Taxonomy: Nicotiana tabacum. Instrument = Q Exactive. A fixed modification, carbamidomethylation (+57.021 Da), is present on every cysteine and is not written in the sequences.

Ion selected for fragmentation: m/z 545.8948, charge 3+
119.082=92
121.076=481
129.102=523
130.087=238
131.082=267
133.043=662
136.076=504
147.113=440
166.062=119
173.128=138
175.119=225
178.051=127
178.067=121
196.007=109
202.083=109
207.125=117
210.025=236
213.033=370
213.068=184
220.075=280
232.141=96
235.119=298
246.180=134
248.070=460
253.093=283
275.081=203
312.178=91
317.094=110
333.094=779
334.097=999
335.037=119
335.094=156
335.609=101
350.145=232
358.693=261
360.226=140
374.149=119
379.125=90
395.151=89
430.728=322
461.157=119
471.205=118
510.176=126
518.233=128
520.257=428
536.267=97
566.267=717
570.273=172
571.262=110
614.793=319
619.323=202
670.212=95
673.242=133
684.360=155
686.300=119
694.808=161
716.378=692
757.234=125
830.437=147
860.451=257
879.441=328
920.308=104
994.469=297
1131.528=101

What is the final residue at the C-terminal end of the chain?
Lysine [K].

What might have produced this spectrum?
SCCPHDYPVCNVK
Chance of being right: 0.99

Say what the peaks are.
- 147.11: y1
- 246.18: y2
- 360.23: y3
- 520.26: y4
- 619.32: y5
- 716.38: y6
- 358.69: y6++
- 879.44: y7
- 994.47: y8
- 1131.53: y9
- 566.27: y9++
- 614.79: y10++
- 694.81: y11++
- 248.07: b2
- 757.23: b6
- 379.13: b6++
- 920.31: b7
- 129.10: y1-H2O
- 130.09: y1-NH3
- 686.30: y11-NH3++
- 220.08: a2
- 350.15: int. PHD
- 374.15: int. VCN
- 395.15: int. CPH
- 471.21: int. PVCN
- 510.18: int. CPHD
- 570.27: int. PVCNV
- 133.04: imm. C(cam)
- 136.08: imm. Y

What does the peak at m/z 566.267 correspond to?
The peak at m/z 566.267 comes from y9++, that is, the last 9 residues (HDYPVCNVK), charge 2+.